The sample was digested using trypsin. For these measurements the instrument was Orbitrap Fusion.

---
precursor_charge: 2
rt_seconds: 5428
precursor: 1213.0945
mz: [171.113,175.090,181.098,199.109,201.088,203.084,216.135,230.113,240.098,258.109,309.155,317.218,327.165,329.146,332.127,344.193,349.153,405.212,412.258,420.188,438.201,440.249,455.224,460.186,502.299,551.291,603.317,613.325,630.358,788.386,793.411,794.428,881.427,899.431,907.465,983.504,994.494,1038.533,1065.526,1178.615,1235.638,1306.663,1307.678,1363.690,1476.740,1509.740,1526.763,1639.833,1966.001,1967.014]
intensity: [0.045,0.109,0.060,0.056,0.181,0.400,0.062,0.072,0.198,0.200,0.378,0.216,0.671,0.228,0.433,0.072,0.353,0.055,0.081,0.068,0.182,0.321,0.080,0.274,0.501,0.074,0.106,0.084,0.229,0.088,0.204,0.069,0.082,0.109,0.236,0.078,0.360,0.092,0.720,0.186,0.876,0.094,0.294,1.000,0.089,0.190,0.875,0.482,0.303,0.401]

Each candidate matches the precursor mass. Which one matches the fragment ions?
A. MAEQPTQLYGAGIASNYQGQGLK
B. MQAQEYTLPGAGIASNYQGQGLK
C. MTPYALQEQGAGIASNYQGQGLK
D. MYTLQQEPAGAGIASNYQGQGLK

Choice A (MAEQPTQLYGAGIASNYQGQGLK). The b and y ion matches total 19 for A, 12 for B, 11 for C and 11 for D.

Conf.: secure, 99%
Identified fragments: 171.11 -> internal GI, 175.09 -> a2, 181.10 -> internal PT-18, 199.11 -> internal PT, 201.09 -> internal AE, 203.08 -> b2, 230.11 -> internal TQ, 240.10 -> internal EQ-18, 258.11 -> internal EQ, 309.16 -> internal QPT-18, 317.22 -> y3, 327.17 -> internal QPT, 329.15 -> internal AEQ, 332.13 -> b3, 349.15 -> internal YQG, 405.21 -> internal QLY, 440.25 -> internal PTQL, 455.22 -> internal QPTQ, 460.19 -> b4, 502.30 -> y5, 603.32 -> internal PTQLY, 613.33 -> y6-17, 630.36 -> y6, 793.41 -> y7, 881.43 -> b8-18, 899.43 -> b8, 907.47 -> y8, 983.50 -> y19^2, 994.49 -> y9, 1038.53 -> y20-18^2, 1065.53 -> y10, 1178.62 -> y11, 1235.64 -> y12, 1306.66 -> y13, 1363.69 -> y14, 1509.74 -> y15-17, 1526.76 -> y15, 1639.83 -> y16, 1966.00 -> y19, 1967.01 -> y19 13C